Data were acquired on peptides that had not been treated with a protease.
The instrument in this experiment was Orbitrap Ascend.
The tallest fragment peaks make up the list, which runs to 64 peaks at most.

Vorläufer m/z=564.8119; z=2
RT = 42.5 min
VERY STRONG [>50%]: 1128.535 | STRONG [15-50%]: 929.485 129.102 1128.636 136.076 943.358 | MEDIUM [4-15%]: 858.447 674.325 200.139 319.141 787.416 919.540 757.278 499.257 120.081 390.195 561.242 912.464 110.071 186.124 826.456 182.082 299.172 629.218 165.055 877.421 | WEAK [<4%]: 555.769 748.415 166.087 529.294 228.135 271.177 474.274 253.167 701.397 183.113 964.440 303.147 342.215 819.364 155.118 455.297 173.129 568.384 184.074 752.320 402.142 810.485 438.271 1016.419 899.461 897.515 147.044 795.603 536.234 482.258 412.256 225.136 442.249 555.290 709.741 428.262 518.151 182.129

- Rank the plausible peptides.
  AKAALLNQHY (prob. 99%)

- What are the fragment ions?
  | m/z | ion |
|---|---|
| 110.07 | immonium H |
| 136.08 | immonium Y |
| 182.08 | y1 |
| 182.13 | b2-H2O |
| 183.11 | b2-NH3 |
| 200.14 | b2 |
| 253.17 | b3-H2O |
| 271.18 | b3 |
| 319.14 | y2 |
| 342.22 | b4 |
| 412.26 | int ALLN |
| 438.27 | b5-NH3 |
| 455.30 | b5 |
| 474.27 | b9²⁺ |
| 529.29 | y9²⁺ |
| 561.24 | y4 |
| 568.38 | b6 |
| 674.33 | y5 |
| 787.42 | y6 |
| 810.49 | b8 |
| 858.45 | y7 |
| 912.46 | y8-NH3 |
| 929.49 | y8 |

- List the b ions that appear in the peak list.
  b2, b3, b4, b5, b6, b8 and b9.

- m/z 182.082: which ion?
  Ion: y1. m/z: 182.082. Corresponds to the last residue (Y), charge 1+.